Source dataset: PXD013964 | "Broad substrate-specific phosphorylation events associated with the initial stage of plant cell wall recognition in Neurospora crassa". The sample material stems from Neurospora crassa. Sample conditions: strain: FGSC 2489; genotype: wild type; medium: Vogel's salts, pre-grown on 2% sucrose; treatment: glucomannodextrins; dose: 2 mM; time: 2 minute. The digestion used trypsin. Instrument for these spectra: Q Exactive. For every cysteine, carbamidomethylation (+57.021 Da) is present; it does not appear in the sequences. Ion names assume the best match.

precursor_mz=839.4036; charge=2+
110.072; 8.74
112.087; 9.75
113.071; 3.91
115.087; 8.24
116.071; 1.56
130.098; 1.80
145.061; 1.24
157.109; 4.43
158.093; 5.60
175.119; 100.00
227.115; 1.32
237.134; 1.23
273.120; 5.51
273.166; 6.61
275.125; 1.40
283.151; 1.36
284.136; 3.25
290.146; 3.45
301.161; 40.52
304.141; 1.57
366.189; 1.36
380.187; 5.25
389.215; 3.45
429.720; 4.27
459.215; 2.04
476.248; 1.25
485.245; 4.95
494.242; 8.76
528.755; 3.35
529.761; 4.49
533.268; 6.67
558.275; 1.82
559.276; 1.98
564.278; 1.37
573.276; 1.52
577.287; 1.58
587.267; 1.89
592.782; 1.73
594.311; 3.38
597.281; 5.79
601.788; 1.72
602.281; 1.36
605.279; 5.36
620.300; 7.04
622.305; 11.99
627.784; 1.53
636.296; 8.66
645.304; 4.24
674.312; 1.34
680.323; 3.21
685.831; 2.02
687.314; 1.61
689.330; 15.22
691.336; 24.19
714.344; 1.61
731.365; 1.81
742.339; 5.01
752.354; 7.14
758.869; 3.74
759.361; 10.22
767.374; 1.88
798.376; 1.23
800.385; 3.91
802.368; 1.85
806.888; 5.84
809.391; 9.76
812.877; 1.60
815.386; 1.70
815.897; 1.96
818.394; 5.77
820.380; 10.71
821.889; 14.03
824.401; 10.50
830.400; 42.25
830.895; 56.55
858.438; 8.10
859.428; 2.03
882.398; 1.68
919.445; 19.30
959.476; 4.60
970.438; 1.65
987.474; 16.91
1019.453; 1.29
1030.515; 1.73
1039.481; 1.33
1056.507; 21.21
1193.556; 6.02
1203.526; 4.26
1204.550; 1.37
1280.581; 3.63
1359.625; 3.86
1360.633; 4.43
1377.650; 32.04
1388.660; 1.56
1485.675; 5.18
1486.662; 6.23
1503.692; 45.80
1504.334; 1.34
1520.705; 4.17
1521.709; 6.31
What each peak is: imm. H 110.072, imm. R-17 112.087, b(2) 145.061, y(1)-18 157.109, y(1)-17 158.093, y(1) 175.119, internal-HV 237.134, y(2)-17 273.120, a(3) 273.166, internal-HH 275.125, b(3)-18 283.151, b(3)-17 284.136, y(2) 290.146, b(3) 301.161, y(3) 389.215, b(8)^2+ 429.720, y(4)-17 459.215, y(4) 476.248, b(5) 485.245, b(9)^2+ 494.242, y(10)^2+ 528.755, b(10)^2+ 529.761, y(5) 533.268, internal-PSHHV 558.275, b(11)^2+ 573.276, b(12)-18^2+ 592.782, a(6) 594.311, y(11)^2+ 597.281, b(12)^2+ 601.788, b(6)-17 605.279, y(6) 620.300, b(6) 622.305, b(13)-18^2+ 636.296, b(13)^2+ 645.304, y(7)-17 674.312, y(13)-18^2+ 680.323, b(14)-18^2+ 685.831, y(13)^2+ 689.330, y(7) 691.336, a(7) 731.365, b(7)-17 742.339, b(15)^2+ 752.354, y(14)-17^2+ 758.869, b(7) 759.361, y(14)^2+ 767.374, y(8)-18 802.368, y(8) 820.380, precursor-18^2+ 830.400, precursor-17^2+ 830.895, b(8) 858.438, y(9) 919.445, a(9) 959.476, b(9)-17 970.438, b(9) 987.474, y(10)-17 1039.481, y(10) 1056.507, y(11) 1193.556, y(13)-18 1359.625, y(13)-17 1360.633, y(13) 1377.650, b(14) 1388.660, b(15)-18 1485.675, b(15)-17 1486.662, b(15) 1503.692
Best candidate: GSRPSHHVEASGSVDR
Assignment confidence: 0.99
Not ruled out: n/a
Molecular formula: C67H108N26O25
Calculated monoisotopic mass: 1676.7979 Da
Error: -3.1 ppm
Matched intensity: 84%
Bonds covered: 13 of 15
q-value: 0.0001
Protein match: 40S ribosomal protein S19 (NCU07826, Q7SBD8)
Residues: 87-102
Measured neutral mass: 1676.793 Da